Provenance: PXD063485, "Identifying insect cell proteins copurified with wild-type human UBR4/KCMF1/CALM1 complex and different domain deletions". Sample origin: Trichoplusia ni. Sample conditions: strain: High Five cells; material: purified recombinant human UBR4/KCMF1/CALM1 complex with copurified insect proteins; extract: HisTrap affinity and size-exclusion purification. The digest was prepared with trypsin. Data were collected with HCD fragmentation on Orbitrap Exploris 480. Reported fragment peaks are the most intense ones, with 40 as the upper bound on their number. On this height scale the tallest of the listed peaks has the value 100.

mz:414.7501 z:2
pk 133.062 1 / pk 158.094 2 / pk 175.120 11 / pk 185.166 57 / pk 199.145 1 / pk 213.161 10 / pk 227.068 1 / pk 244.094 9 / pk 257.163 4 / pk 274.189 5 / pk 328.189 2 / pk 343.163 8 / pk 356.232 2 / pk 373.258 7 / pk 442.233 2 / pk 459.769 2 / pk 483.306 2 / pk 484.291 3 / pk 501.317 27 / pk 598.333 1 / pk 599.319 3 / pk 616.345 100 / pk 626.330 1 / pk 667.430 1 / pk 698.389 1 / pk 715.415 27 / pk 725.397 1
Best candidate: LVDQVVR
Posterior probability: 99%
PTMs: none
Mass error: -1.0 ppm
Intensity explained: 97%
Cleavages seen: 6 of 6
From protein: WD repeat-containing protein 82 (LOC113501566, A0A7E5WCY0)
Location: 4-10
Species: Trichoplusia ni
Precursor neutral mass: 827.486 Da
Order taken from the database: none
Fragment ions: 616.345 y5; 185.166 a2; 501.317 y4; 715.415 y6; 175.120 y1; 213.161 b2; 244.094 DQ internal; 343.163 VDQ internal; 373.258 y3; 274.189 y2; 257.163 y2-17; 484.291 y4-17; 599.319 y5-17; 483.306 y4-18; 442.233 VDQV internal; 356.232 y3-17; 158.094 y1-17; 328.189 b3; 199.145 VV internal; 698.389 y6-17; 598.333 y5-18